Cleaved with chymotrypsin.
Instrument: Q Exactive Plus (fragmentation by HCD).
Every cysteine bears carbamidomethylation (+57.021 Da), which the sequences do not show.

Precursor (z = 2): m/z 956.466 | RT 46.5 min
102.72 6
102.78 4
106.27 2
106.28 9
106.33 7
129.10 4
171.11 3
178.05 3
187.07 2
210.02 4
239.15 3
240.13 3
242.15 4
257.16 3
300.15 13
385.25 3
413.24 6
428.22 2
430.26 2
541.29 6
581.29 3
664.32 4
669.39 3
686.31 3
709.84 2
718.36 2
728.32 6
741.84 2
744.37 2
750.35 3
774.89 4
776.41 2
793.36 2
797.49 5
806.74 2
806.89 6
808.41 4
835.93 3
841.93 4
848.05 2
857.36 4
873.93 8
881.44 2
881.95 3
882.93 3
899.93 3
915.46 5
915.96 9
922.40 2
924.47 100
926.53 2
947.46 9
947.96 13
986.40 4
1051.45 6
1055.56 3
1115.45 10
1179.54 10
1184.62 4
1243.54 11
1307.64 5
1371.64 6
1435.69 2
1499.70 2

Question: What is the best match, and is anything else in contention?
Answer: LGELQKKEEEM(ox)RQMF - 0.99

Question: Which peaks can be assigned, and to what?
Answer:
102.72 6 unassigned
102.78 4 unassigned
106.27 2 unassigned
106.28 9 unassigned
106.33 7 unassigned
129.10 4 unassigned
171.11 3 b2
178.05 3 unassigned
187.07 2 unassigned
210.02 4 unassigned
239.15 3 unassigned
240.13 3 unassigned
242.15 4 unassigned
257.16 3 unassigned
300.15 13 b3
385.25 3 a4
413.24 6 b4
428.22 2 internal GELQ
430.26 2 unassigned
541.29 6 b5
581.29 3 y4
664.32 4 y5-CH4SO
669.39 3 b6
686.31 3 y10^2
709.84 2 unassigned
718.36 2 y11-CH4SO^2
728.32 6 y5
741.84 2 y11-NH3^2
744.37 2 unassigned
750.35 3 y11^2
774.89 4 y12-CH4SO^2
776.41 2 unassigned
793.36 2 unassigned
797.49 5 b7
806.74 2 unassigned
806.89 6 y12^2
808.41 4 b13^2
835.93 3 unassigned
841.93 4 unassigned
848.05 2 unassigned
857.36 4 y6
873.93 8 b14^2
881.44 2 unassigned
881.95 3 unassigned
882.93 3 unassigned
899.93 3 y14^2
915.46 5 unassigned
915.96 9 unassigned
922.40 2 y7-CH4SO
924.47 100 p-CH4SO^2
926.53 2 b8
947.46 9 p-H2O^2
947.96 13 p-NH3^2
986.40 4 y7
1051.45 6 y8-CH4SO
1055.56 3 b9
1115.45 10 y8
1179.54 10 y9-CH4SO
1184.62 4 b10
1243.54 11 y9
1307.64 5 y10-CH4SO
1371.64 6 y10
1435.69 2 y11-CH4SO
1499.70 2 y11